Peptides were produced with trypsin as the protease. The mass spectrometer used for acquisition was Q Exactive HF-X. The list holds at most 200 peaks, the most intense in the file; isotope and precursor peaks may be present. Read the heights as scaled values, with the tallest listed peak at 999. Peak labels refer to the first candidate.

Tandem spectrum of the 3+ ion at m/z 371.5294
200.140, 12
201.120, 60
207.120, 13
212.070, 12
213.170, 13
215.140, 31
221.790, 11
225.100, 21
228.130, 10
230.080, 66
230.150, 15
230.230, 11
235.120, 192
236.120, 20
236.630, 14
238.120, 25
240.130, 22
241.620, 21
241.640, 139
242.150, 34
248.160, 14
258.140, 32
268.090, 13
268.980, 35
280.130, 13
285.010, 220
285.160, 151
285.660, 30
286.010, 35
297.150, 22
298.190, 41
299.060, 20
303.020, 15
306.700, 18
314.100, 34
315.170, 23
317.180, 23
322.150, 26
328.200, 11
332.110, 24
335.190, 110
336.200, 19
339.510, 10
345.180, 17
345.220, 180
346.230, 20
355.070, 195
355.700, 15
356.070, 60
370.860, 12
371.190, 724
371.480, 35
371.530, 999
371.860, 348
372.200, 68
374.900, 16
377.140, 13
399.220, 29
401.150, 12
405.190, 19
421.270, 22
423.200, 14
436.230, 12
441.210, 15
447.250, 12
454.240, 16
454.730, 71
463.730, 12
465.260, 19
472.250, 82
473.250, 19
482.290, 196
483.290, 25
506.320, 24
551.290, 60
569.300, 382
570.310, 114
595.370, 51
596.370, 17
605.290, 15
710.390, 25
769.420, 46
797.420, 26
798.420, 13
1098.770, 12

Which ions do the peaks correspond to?
345.220 y3 +GLR | 482.290 y4 +H | 241.640 y4 2+ | 595.370 y5 +I | 298.190 y5 2+ | 710.390 y6 +D | 355.700 y6 2+ | 797.420 y7 +S | 399.220 y7 2+ | 463.730 y8 2+ +E | 328.200 y3-NH3 | 465.260 y4-NH3 | 454.730 y8-H2O 2+ | 371.530 precursor 3+ | 314.100 int. ESD-H2O | 332.110 int. ESD | 423.200 int. DIHG | 483.290 y4 M+1 | 596.370 y5 M+1 | 798.420 y7 M+1

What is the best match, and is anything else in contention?
SVESDIHGLR
Estimated confidence: almost certain, 99%

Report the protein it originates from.
Keratin, type I cytoskeletal 18 (Krt18, Q5BJY9), residues 170 to 179.

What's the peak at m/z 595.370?
m/z 595.370 is assigned as y5, that is, the last 5 residues (IHGLR), charge 1+.